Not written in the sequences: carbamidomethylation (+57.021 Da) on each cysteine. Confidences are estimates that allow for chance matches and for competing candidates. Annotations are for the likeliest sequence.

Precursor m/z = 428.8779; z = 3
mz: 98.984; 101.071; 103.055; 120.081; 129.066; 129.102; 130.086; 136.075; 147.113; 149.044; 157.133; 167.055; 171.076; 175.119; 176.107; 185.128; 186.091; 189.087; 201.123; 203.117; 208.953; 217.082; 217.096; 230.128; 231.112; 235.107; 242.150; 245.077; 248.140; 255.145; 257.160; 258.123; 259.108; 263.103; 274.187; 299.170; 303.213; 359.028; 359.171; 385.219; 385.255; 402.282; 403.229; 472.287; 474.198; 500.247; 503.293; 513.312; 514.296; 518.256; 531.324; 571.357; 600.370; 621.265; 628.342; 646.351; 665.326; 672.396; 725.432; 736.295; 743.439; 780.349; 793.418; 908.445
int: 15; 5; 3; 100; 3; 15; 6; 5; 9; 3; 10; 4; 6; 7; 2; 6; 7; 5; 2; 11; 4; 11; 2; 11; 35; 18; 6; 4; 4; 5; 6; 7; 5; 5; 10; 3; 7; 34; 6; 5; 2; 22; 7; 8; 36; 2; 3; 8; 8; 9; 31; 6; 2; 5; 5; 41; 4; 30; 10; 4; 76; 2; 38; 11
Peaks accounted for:
a1	101.071
imm F	120.081
y1-H2O	129.102
y1-NH3	130.086
y1	147.113
internal-TD-CO	189.087
internal-TD	217.082
internal-DF-CO	235.107
internal-DE	245.077
a2	248.140
y4-H2O 2+	257.160
b2-H2O	258.123
b2-NH3	259.108
internal-DF	263.103
y2	303.213
b3-H2O	359.171
internal-EVR	385.219
y3-NH3	385.255
y3	402.282
b4-H2O	474.198
internal-DEVR	500.247
y4-H2O	513.312
y4-NH3	514.296
y4	531.324
b5-H2O	621.265
y5-H2O	628.342
y5	646.351
b6-H2O	736.295
y6	793.418
y7	908.445
Leading candidate: QFTDFDEVRK
Estimated confidence: high, 99%
PTMs: none
Monoisotopic mass: 1283.6146 Da
Intensity explained: 55%
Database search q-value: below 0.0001
Order not fixed by the main ion series: Q1-T3

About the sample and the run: The sample analysed here came from Schistosoma mansoni. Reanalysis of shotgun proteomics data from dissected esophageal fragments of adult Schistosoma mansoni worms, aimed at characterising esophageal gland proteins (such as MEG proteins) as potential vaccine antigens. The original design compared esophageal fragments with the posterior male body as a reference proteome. Experimental condition: material: esophageal fragment of adult worm; time: adult, 45 days after mouse infection. Enzymatic digestion was performed using trypsin. Note that the instrument was Q Exactive HF.